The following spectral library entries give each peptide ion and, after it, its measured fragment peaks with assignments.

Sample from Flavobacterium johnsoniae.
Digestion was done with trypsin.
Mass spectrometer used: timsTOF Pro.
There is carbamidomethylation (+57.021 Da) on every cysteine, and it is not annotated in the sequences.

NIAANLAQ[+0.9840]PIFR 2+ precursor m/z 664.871
{228.13, 20} b(2), {241.15, 11}, {282.14, 11} b(3)-NH3, {299.17, 20} b(3),
{353.21, 12}, {387.24, 11}, {408.24, 10}, {419.71, 10},
{500.27, 9}, {528.78, 9}, {529.29, 10}, {532.32, 94} y(4),
{556.80, 11}, {565.29, 9}, {580.30, 15} b(6)-NH3, {597.34, 27} b(6),
{600.26, 12}, {609.30, 10}, {609.32, 16}, {610.55, 14},
{624.23, 12}, {657.30, 11}, {657.34, 13}, {661.37, 44} y(5),
{667.05, 12}, {667.30, 13}, {668.38, 11} b(7), {732.41, 82} y(6),
{763.35, 12}, {785.79, 9}, {845.49, 34} y(7), {847.49, 17},
{917.50, 12}, {958.97, 11}, {959.54, 78} y(8), {1016.51, 10},
{1030.56, 21} y(9), {1031.56, 79}, {1071.55, 9}, {1101.61, 100} y(10)
Assignment confidence: 99%